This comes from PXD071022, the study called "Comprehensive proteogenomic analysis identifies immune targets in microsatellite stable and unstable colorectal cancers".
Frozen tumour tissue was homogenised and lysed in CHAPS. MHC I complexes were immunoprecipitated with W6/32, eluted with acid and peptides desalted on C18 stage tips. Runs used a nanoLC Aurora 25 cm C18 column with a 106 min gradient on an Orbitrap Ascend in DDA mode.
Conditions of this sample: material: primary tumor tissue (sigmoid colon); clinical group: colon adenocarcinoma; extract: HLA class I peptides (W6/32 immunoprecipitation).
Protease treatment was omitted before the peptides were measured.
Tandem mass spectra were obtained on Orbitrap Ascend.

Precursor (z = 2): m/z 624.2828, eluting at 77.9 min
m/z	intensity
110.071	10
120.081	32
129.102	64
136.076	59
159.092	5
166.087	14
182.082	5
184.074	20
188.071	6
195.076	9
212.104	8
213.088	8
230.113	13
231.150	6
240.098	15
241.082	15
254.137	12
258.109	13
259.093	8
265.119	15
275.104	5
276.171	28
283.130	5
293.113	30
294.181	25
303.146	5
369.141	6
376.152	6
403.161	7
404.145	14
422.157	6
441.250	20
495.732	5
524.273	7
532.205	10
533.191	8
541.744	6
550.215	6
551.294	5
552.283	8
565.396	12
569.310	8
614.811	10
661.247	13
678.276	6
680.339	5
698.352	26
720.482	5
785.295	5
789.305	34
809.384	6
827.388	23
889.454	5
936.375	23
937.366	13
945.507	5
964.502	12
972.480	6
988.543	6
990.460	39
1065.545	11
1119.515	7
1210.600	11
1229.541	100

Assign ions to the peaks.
[(136.08, "Y immonium"), (990.46, "y7"), (789.31, "b6-H2O"), (120.08, "F immonium"), (293.11, "int(EY)"), (276.17, "y2-H2O"), (698.35, "y5"), (294.18, "y2"), (827.39, "y6"), (936.38, "b7-H2O"), (441.25, "y3"), (240.10, "b2-H2O"), (241.08, "b2-NH3"), (265.12, "int(EY-CO)"), (404.15, "b3-NH3"), (166.09, "y1"), (230.11, "a2"), (661.25, "b5-H2O"), (937.37, "b7-NH3"), (258.11, "b2"), (532.21, "b4-H2O"), (533.19, "b4-NH3"), (552.28, "y4-NH3"), (259.09, "int(EE)"), (569.31, "y4"), (403.16, "b3-H2O"), (809.38, "y6-H2O"), (422.16, "int(EYE)"), (550.22, "b4"), (541.74, "b8²⁺"), (495.73, "y7²⁺"), (275.10, "int(EY-H2O)"), (680.34, "y5-H2O")]

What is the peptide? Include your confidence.
QEYEEQFKF, probability 0.99

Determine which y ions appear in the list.
y1, y2, y3, y4, y5, y6 and y7.

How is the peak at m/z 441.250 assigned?
The peak at m/z 441.250 comes from y3, that is, the last 3 residues (FKF), charge 1+.